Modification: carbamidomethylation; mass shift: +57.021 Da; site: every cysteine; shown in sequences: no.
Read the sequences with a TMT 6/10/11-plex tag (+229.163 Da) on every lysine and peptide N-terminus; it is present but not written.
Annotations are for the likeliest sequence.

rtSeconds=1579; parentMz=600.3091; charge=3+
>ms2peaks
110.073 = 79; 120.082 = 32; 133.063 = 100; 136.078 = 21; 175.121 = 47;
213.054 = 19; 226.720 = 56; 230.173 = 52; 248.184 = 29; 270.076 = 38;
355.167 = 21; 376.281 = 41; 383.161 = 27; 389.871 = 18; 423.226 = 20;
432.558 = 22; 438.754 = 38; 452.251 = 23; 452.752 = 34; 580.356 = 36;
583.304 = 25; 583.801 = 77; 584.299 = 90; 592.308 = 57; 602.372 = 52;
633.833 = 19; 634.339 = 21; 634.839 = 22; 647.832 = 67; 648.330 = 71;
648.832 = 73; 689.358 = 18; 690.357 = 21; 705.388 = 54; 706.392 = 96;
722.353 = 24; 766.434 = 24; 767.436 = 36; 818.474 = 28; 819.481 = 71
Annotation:
y1 +N 133.063
y5 634.339
b4 580.356
b5 +W 766.434
b6^2+ +H 452.251
b8^2+ +FD 583.304
VWH internal 423.226
imm. H 110.073
imm. F 120.082
cleaved tag 230.173
Likeliest peptide: GHGVWHFDQM[Oxidation]LLN
Reliability: highly likely
Modifications: oxidation on M10; Precursor error: +12.8 ppm; Intensity explained: 24%; Backbone bonds with an ion: 5 of 12; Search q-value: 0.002

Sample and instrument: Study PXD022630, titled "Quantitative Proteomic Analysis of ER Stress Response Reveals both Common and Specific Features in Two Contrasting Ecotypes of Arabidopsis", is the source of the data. The sample was prepared from Arabidopsis thaliana. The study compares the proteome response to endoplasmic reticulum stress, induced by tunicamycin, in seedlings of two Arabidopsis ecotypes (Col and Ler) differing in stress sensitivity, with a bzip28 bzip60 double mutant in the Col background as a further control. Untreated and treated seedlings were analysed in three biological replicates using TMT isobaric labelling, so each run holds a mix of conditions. The sample: material: whole seedlings. Peptides were generated by digestion with trypsin. The peptide ions were fragmented by HCD; the mass spectrometer was Q Exactive.